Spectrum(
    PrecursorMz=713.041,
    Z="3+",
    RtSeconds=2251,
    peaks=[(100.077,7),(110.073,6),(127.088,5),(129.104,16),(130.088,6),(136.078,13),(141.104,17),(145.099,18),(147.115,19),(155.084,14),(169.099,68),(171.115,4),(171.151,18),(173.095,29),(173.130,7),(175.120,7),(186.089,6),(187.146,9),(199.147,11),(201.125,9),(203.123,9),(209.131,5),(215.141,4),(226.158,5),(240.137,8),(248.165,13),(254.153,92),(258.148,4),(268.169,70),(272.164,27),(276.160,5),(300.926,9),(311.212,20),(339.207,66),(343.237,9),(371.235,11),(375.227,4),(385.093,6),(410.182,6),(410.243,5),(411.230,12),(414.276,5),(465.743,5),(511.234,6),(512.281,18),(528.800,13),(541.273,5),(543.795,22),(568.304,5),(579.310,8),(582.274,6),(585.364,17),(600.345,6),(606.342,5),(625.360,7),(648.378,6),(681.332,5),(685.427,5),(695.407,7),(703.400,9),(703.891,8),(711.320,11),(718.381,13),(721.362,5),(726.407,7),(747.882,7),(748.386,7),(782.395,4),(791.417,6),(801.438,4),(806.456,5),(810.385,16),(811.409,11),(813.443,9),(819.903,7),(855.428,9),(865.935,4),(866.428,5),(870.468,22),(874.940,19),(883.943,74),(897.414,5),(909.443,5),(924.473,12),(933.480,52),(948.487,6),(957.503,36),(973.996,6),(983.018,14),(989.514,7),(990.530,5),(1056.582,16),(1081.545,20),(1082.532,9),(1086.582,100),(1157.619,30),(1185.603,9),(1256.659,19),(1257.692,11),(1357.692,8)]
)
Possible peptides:
* ATVVGAGSHTAEVSGSTITYTK | 99%
Modified residues: none; Explained intensity: 52%; Protein: Ethanolamine ammonia-lyase reactivating factor EutA (eutA, A0AAW9JQH7); Organism: Carnobacterium maltaromaticum; Order taken from the database: A1-T2
Peak assignments: 110.073 = imm(H), 129.104 = y1-H2O+, 130.088 = y1-NH3+, 136.078 = imm(Y), 145.099 = a2+, 147.115 = y1+, 155.084 = b2-H2O+, 171.151 = int. VV-CO, 173.095 = b2+, 173.130 = int. TV-CO, 186.089 = int. GAG, 187.146 = int. TI-CO, 199.147 = int. VV, 201.125 = int. TV, 215.141 = int. TI, 248.165 = y2+, 254.153 = b3-H2O+, 272.164 = b3+, 343.237 = a4+, 371.235 = b4+, 410.243 = b5-H2O+, 411.230 = y3+, 512.281 = y4+, 541.273 = b12++, 625.360 = y5+, 726.407 = y6+, 747.882 = y14++, 748.386 = y14++ M+1, 782.395 = y15-H2O++, 791.417 = y15++, 811.409 = y16-NH3++, 813.443 = y7+, 819.903 = y16++, 855.428 = y17++, 870.468 = y8+, 874.940 = y18-H2O++, 883.943 = y18++, 924.473 = y19-H2O++, 933.480 = y19++, 957.503 = y9+, 973.996 = y20-H2O++, 983.018 = y20++, 1056.582 = y10+, 1081.545 = b12+, 1185.603 = y11+, 1256.659 = y12+, 1357.692 = y13+

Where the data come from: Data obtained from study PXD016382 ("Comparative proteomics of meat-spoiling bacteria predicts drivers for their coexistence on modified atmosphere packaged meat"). Conditions of this sample: material: bacterial cells; medium: meat simulation medium; time: exponential growth phase. Cleaved with trypsin. Setup: Q Exactive HF-X, HCD.